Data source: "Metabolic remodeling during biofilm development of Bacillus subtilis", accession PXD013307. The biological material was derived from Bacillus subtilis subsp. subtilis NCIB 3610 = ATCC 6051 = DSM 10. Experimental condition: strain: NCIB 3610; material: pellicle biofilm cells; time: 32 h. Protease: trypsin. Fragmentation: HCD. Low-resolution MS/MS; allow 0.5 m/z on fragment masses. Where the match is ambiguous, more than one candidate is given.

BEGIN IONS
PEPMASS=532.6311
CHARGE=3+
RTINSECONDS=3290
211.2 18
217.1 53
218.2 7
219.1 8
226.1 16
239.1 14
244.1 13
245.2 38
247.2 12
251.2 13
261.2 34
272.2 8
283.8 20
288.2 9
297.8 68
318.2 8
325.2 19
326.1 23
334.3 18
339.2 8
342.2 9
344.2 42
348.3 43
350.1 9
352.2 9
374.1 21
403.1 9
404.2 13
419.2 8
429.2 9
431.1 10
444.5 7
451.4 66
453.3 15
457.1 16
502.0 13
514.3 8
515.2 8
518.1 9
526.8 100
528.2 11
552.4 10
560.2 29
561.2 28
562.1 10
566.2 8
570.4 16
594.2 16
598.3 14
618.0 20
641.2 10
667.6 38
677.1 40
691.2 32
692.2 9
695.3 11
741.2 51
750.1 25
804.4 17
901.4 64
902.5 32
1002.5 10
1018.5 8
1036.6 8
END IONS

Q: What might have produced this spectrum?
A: PFVIHTPLMWLNK (prob. 99%)

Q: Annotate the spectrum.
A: p-H2O+++ at 526.8, b5++ at 297.8, y7++ or y11+++ at 451.4, y7 at 901.4, a2 at 217.1, b6++ at 348.3, b3 at 344.2, b2 at 245.2, y2 at 261.2, y7 M+1 at 902.5, y5 at 691.2, y4 at 560.2, y12++ at 750.1, b3-H2O at 326.1, y3 at 374.1, y6 at 804.4, b4 at 457.1, b5 at 594.2, y9++ at 570.4, b8++ at 453.3, y8++ at 502.0, y2-NH3 at 244.1, b6 at 695.3, y8 at 1002.5, y6++ at 403.1, y5 M+1 at 692.2, b6-H2O++ at 339.2, b9-H2O at 1018.5, b9 at 1036.6